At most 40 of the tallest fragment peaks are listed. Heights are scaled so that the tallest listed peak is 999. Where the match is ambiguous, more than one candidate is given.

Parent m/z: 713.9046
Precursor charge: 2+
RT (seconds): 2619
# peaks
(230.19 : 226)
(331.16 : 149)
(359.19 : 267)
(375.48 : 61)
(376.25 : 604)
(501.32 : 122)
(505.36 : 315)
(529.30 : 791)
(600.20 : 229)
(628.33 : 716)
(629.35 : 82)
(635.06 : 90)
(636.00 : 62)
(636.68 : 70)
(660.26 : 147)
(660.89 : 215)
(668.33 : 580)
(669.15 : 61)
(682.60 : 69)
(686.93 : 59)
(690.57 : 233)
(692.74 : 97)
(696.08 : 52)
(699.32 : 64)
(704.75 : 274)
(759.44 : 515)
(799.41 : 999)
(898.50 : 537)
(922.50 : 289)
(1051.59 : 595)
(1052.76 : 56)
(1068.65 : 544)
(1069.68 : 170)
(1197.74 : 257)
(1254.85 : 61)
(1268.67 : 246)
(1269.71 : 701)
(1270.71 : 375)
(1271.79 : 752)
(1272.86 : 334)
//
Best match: [+229.1629]-EK[+42.0106]VMYEK[+229.1629]
Posterior probability: 99%
Modified residues: a TMT 6/10/11-plex tag on the N-terminus, acetylation on K2 and a TMT 6/10/11-plex tag on K7 | Calculated mass: 1425.7943 Da | Mass error: +0.2 ppm | Explained intensity: 64% | Bond coverage: 6 of 6 | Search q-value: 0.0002 | Source protein: Tubulin-specific chaperone A (TBCA, O75347) | Residues: 22-28 | Protein's organism: Homo sapiens | Stretches of unproven order: none
Interpreted peaks:
799.41 → y4
529.30 → b2
628.33 → b3
376.25 → y1
1051.59 → b6
668.33 → y3
1068.65 → y6
898.50 → y5
759.44 → b4
505.36 → y2
922.50 → b5
704.75 → precursor-H2O++
359.19 → b1
1069.68 → y6 isotope
331.16 → a1
501.32 → a2
629.35 → b3 isotope
669.15 → y3 isotope
1052.76 → b6 isotope

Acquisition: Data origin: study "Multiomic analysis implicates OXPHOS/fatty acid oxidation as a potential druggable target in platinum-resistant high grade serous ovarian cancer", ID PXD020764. The sample was prepared from Homo sapiens. Experimental condition: material: cells; health: high grade serous ovarian cancer; extract: acetyl-lysine peptide enrichment (acetylome); multiplexed conditions: cell line pairs (platinum-sensitive and resistant), carboplatin 8 h, 24 h or vehicle, plus bridge channel. Protein digestion was performed with trypsin. MS2 spectra: CID, acquired on Orbitrap Fusion. MS2 resolution: low (0.5 m/z tolerance).